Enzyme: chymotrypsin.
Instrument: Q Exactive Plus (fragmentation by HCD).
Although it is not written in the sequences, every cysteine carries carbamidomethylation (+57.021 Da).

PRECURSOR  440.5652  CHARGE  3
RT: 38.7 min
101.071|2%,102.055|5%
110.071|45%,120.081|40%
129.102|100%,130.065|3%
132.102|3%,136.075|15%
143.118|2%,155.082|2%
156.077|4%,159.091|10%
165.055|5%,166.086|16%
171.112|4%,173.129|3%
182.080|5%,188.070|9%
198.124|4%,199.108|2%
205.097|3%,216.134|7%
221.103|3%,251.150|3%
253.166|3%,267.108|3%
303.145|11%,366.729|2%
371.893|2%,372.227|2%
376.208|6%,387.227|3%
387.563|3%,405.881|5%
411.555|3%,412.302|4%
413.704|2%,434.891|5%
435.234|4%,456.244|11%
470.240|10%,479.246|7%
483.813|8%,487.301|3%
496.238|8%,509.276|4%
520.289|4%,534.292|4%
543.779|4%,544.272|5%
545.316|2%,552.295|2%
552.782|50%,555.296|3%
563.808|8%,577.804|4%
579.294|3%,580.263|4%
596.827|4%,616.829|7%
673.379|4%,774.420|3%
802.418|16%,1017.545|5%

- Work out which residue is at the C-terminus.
  F, phenylalanine.

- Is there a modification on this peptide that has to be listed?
  Negative.

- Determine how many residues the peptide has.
  10 residues in total.

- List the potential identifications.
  {"SKIRQFQEHF": 0.99}

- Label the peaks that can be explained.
  101.071 immonium Q, 102.055 immonium E, 110.071 immonium H, 120.081 immonium F, 166.086 y1, 198.124 b2-H2O, 199.108 b2-NH3, 216.134 b2, 267.108 EH internal, 303.145 y2, 411.555 y9+++, 434.891 p-NH3+++, 496.238 y7++, 509.276 b8++, 543.779 y8-H2O++, 544.272 y8-NH3++, 545.316 IRQF internal, 552.782 y8++, 577.804 b9++, 616.829 y9++, 1017.545 b8